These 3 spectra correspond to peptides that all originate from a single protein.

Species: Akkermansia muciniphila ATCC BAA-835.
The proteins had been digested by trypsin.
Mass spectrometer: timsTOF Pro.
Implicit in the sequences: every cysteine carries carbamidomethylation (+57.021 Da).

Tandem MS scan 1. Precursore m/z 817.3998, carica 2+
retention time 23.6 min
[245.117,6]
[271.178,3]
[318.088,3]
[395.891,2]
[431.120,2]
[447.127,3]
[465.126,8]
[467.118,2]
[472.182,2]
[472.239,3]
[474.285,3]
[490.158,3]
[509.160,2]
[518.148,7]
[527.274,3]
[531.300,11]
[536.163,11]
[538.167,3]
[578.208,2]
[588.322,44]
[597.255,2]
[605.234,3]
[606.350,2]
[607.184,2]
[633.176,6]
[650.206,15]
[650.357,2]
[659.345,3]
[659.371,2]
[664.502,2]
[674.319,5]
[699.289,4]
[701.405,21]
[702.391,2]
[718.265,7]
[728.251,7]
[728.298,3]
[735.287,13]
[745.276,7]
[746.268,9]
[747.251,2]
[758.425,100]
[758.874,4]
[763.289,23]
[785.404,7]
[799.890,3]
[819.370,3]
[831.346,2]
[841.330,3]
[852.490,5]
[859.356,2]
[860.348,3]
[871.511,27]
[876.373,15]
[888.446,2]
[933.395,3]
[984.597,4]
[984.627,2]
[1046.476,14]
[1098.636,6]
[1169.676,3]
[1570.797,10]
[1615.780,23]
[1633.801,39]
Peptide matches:
* DSDM[Oxidation]ANLIGLGGWIR (confidence 99%)
Interpreted peaks:
271.18 y2-NH3
318.09 b3
465.13 b4
474.29 y3
518.15 b5-H2O
531.30 y4
536.16 b5
588.32 y5
633.18 b6-NH3
650.21 b6
699.29 b7-CH4SO
701.41 y6
745.28 b7-H2O
746.27 b7-NH3
758.43 y7
763.29 b7
785.40 precursor-CH4SO(2+)
871.51 y8
876.37 b8
933.40 b9
984.60 y9
1046.48 b10
1098.64 y10
1169.68 y11
1633.80 precursor

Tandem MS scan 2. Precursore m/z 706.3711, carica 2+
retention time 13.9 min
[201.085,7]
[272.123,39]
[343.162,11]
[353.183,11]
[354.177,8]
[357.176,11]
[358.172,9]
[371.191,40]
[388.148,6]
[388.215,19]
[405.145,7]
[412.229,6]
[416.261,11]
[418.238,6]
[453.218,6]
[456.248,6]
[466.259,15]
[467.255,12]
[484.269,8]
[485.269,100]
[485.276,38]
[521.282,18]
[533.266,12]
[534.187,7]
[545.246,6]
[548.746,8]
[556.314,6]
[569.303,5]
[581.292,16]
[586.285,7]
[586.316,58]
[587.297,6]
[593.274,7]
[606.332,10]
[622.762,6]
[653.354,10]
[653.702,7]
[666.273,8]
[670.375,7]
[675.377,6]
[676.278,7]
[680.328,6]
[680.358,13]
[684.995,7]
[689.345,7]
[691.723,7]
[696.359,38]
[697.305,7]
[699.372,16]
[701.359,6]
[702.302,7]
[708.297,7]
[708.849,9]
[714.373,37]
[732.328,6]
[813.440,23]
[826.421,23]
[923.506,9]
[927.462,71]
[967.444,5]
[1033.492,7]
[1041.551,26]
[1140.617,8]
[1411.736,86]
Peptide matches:
* EAAVLDVQTPPSGK (confidence 99%)
Interpreted peaks:
201.09 b2
272.12 b3
343.16 int. DVQ
353.18 b4-H2O
371.19 b4
388.22 y4
466.26 b5-H2O
467.26 y5-H2O
484.27 b5
485.27 y5
521.28 y10(2+)
581.29 b6-H2O
586.32 y6
606.33 y12(2+)
680.36 b7-H2O
696.36 y7-H2O
714.37 y7
813.44 y8
826.42 b8
927.46 b9
1041.55 y10
1140.62 y11
1411.74 precursor

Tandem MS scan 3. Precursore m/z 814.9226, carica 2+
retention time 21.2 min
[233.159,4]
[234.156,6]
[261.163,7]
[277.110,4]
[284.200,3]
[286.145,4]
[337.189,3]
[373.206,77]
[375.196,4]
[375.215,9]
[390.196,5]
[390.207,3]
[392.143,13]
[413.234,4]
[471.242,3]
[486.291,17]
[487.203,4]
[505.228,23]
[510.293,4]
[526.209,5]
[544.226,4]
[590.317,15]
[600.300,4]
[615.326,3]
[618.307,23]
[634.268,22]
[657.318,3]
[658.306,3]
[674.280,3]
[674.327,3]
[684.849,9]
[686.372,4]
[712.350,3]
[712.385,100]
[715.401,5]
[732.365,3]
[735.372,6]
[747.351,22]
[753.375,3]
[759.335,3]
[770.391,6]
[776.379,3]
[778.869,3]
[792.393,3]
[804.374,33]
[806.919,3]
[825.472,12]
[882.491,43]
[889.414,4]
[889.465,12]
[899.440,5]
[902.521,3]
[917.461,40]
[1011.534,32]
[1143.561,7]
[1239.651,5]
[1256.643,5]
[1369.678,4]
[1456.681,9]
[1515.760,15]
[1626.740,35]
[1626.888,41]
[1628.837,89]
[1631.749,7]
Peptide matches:
* IFEDLEGLPEIPEK (confidence 99%)
Interpreted peaks:
261.16 b2
373.21 y3
390.21 b3
392.14 int. FED
413.23 y7(2+)
486.29 y4
487.20 int. EDLE
505.23 b4
590.32 a5
600.30 b5-H2O
615.33 y5
618.31 b5
684.85 y12(2+)
712.39 y6
747.35 b6
776.38 a7
804.37 b7
825.47 y7
882.49 y8
889.47 a8
899.44 b8-H2O
917.46 b8
1011.53 y9
1143.56 b10
1239.65 y11
1256.64 b11
1515.76 y13
1628.84 precursor

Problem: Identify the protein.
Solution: Secreted protein (Amuc_1767, B2UMM9).

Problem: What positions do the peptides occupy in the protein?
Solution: EAAVLDVQTPPSGK (30-43), IFEDLEGLPEIPEK (76-89), DSDMANLIGLGGWIR (188-202).

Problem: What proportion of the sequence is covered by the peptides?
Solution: 43 of 296 residues, which is 15%.